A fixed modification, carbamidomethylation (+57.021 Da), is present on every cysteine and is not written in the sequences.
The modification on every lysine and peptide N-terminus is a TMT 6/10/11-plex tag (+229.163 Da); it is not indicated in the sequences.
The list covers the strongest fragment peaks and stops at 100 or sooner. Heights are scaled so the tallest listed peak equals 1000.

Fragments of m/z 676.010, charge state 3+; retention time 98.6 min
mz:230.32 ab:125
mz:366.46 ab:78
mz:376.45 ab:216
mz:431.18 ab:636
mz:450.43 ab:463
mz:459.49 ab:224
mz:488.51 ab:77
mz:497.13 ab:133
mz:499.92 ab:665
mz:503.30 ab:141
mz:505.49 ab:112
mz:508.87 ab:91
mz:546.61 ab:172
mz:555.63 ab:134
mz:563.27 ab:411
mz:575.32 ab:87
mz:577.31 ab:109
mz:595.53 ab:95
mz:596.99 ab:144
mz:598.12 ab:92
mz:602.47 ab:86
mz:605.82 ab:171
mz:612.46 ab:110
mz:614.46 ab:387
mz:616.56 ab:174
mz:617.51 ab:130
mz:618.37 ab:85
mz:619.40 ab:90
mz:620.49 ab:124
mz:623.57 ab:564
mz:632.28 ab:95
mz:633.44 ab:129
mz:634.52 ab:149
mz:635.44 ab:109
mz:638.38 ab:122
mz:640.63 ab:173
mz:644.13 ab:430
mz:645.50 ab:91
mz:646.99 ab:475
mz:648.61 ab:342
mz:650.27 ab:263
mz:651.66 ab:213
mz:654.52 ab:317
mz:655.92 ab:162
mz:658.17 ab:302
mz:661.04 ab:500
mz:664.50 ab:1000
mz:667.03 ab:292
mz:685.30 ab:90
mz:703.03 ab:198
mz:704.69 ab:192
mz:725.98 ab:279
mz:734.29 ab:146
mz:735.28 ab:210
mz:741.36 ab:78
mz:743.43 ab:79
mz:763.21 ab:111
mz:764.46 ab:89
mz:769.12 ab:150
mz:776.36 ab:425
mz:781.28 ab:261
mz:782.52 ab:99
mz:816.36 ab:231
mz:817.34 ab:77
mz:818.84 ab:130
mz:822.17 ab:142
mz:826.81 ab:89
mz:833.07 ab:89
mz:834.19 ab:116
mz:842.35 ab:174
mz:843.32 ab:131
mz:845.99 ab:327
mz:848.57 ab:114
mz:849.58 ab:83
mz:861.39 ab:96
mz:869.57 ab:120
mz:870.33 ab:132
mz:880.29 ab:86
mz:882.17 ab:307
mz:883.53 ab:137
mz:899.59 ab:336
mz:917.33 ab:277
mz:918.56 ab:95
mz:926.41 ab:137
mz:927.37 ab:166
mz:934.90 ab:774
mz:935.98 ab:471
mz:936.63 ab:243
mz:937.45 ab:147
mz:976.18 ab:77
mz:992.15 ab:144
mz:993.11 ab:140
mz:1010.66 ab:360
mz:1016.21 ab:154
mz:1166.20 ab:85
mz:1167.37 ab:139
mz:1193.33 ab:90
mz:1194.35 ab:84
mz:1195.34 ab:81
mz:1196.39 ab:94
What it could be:
1) QEESITVQTMM(ox)NTLR	0.90
2) QEESITVQTM(ox)MNTLR	0.10
Calculated monoisotopic mass: 2025.0074 Da
Share of listed intensity explained: 18%
Protein match: Secernin-1 (SCRN1, Q12765)
Measured neutral mass: 2025.008 Da
Peak assignments (best match):
- y(4), 503.30
- y(5) +M(ox), 650.27
- y(6) +M, 781.28
- y(7) +T, 882.17
- y(10)^2 +TVQ, 605.82
- b(5), 816.36
- b(6) +T, 917.33
- b(7)^2 +V, 508.87
- b(9)^2 +QT, 623.57
- b(14)^2, 926.41
- y(5)-H2O, 632.28
- b(4)-H2O, 685.30
- b(7)-H2O^2, 499.92
- b(9)-H2O^2, 614.46
- b(5) 13C, 817.34

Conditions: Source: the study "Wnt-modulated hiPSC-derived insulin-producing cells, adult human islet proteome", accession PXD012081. Sample organism: Homo sapiens. The sample: run type: fraction series; material: hiPSC-derived pancreatic endocrine cells and adult pancreatic islets (mixed in TMT pool); extract: basic pH reversed-phase peptide fraction. Cleavage enzyme: trypsin. Which instrument and fragmentation? Orbitrap Fusion and CID. MS2 resolution: low (0.5 m/z tolerance).